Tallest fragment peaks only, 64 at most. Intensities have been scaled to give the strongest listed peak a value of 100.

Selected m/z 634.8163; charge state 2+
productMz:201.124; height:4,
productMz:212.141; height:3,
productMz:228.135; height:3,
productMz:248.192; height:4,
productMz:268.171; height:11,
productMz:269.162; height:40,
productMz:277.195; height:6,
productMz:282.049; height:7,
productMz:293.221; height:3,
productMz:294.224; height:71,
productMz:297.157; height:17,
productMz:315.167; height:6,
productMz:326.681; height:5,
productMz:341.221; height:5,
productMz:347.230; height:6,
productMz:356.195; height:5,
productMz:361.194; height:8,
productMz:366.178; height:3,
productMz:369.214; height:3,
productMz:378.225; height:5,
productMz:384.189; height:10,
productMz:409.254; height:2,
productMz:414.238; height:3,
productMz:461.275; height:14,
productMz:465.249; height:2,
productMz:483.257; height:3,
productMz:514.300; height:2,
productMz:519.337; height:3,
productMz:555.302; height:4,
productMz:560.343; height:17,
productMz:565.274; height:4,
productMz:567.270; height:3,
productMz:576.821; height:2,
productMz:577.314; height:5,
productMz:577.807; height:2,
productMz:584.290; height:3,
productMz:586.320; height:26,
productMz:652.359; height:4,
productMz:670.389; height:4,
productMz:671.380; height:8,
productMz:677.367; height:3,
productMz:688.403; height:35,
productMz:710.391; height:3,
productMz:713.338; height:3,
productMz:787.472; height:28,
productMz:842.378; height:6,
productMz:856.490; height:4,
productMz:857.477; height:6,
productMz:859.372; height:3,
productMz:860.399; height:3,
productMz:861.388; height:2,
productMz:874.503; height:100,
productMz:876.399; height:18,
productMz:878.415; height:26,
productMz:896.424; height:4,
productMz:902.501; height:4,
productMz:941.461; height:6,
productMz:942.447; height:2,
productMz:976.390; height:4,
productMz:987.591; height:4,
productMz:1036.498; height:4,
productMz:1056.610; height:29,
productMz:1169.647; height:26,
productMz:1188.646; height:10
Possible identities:
* GGS(ph)ISVQVNSIK (prob. 99%)
Calculated monoisotopic mass: 1267.6173 Da | Mass error: +0.6 ppm | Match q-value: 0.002 | Taxon: Homo sapiens | Stretches of unproven order: G1-S3, S10-K12
Peak assignments:
- int(IS), 201.124
- int(VQ), 228.135
- b3, 282.049
- b4-H3PO4, 297.157
- int(SVQ), 315.167
- y3, 347.230
- b5-H3PO4, 384.189
- int(SVQV), 414.238
- y4, 461.275
- b6-H3PO4, 483.257
- y5, 560.343
- y6-H2O, 670.389
- y6-NH3, 671.380
- y6, 688.403
- b8-H3PO4, 710.391
- y7, 787.472
- y8-H2O, 856.490
- y8-NH3, 857.477
- y8, 874.503
- y9, 987.591
- y10-H3PO4, 1056.610

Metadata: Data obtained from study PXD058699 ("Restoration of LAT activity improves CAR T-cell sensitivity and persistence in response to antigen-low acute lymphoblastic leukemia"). The sample material stems from Homo sapiens. Enzyme: trypsin. Acquisition instrument: Q Exactive HF-X. Peaks come from MaxQuant's processed lists, in which most multiply charged fragments are given as 1+.